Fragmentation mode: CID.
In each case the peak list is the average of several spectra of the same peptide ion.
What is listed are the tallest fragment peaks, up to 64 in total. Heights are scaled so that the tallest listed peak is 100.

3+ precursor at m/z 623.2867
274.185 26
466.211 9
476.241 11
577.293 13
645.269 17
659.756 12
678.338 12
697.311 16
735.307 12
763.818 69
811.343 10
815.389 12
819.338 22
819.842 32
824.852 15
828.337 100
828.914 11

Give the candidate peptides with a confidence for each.
LVEGYNFDDHTTSDVR - 99%

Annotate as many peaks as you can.
828.337 (y14++), 763.818 (y13++), 819.842 (y14-NH3++), 274.185 (y2+), 819.338 (y14-H2O++), 645.269 (y11-NH3++), 577.293 (y5+), 678.338 (y6+), 735.307 (y12++), 815.389 (y7+), 476.241 (y4+)

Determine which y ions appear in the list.
y2, y4, y5, y6, y7, y12, y13 and y14.

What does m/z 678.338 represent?
m/z 678.338 represents y6+, namely the last 6 residues (TTSDVR), charge 1+.